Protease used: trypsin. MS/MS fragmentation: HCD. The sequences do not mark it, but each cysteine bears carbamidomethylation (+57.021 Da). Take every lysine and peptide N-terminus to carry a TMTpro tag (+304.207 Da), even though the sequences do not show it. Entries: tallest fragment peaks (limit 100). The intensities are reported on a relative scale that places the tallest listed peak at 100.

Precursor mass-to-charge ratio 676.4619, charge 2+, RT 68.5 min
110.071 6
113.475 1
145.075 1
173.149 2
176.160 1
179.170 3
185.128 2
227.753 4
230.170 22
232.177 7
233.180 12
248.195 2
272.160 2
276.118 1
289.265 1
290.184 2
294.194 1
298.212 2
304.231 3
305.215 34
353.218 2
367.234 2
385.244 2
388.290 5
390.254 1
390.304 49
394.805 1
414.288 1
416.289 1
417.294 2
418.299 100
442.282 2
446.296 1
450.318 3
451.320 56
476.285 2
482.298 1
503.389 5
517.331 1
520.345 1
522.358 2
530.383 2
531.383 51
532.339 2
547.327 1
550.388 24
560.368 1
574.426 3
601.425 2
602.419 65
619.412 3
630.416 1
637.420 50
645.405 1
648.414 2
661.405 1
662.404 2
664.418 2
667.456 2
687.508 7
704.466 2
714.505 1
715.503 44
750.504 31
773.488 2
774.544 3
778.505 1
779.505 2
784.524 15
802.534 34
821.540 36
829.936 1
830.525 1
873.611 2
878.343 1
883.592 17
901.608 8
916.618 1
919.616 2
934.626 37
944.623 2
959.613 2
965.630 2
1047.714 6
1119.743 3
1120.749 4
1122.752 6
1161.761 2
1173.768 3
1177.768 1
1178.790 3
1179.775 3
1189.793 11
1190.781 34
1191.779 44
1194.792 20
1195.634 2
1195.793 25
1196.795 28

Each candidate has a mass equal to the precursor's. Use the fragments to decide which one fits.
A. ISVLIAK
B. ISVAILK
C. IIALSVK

C. Matches (b and y ions) = 5 for A, 4 for B and 12 for C.

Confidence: almost certain
Peak labels: 418.299 = b1; 602.419 = b3; 451.320 = y1; 531.383 = b2; 637.420 = y3; 390.304 = a1; 715.503 = b4; 934.626 = y6; 821.540 = y5; 305.215 = tag ion; 802.534 = b5; 750.504 = y4; 550.388 = y2; 883.592 = b6-H2O; 784.524 = b5-H2O; 901.608 = b6; 687.508 = a4; 503.389 = a2; 774.544 = a5; 574.426 = a3; 619.412 = y3-H2O; 385.244 = IALS internal; 667.456 = p-H2O²⁺; 873.611 = a6; 185.128 = IA internal; 272.160 = ALS internal; 298.212 = IAL internal; 916.618 = y6-H2O